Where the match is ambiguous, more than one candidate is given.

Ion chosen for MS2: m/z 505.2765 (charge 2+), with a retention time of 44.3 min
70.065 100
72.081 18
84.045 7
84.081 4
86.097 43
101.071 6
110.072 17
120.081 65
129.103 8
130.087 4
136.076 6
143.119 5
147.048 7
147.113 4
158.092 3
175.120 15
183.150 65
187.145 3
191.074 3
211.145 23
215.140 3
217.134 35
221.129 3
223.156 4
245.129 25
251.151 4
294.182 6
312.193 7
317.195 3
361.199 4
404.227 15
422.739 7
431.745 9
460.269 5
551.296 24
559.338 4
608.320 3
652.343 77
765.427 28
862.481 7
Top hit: FPITFSAAR, probability 99%
Monoisotopic mass: 1008.5393 Da
Intensity explained: 83%
Bonds covered: 7 of 8
Assignments: {"175.120": "y1", "317.195": "y3", "404.227": "y4", "551.296": "y5", "652.343": "y6", "765.427": "y7", "862.481": "y8", "431.745": "y8++", "245.129": "b2", "158.092": "y1-NH3", "422.739": "y8-H2O++", "217.134": "a2", "183.150": "internal PI-CO", "187.145": "internal IT-CO", "211.145": "internal PI", "215.140": "internal IT", "294.182": "internal PIT-H2O", "312.193": "internal PIT", "70.065": "imm P", "86.097": "imm L/I", "120.081": "imm F"}

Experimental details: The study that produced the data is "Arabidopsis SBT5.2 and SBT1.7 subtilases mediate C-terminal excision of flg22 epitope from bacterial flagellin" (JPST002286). Apoplastic fluid or o-chlorophenol-extracted culture medium proteins (or gel pieces) reduced with TCEP, alkylated, Lys-C/trypsin digested, C18 desalted; flagellin digests extracted without trypsin. Nano-LC C18, Q Exactive DDA, HCD top10. Sample conditions: organism: Arabidopsis thaliana; strain: Columbia; material: submerged culture medium; genotype: wild type; medium: B5 liquid medium with 1% sucrose; extract: Lys-C/trypsin digest. Proteolysis was carried out with trypsin. Fragment spectra were generated by HCD and measured on Q Exactive.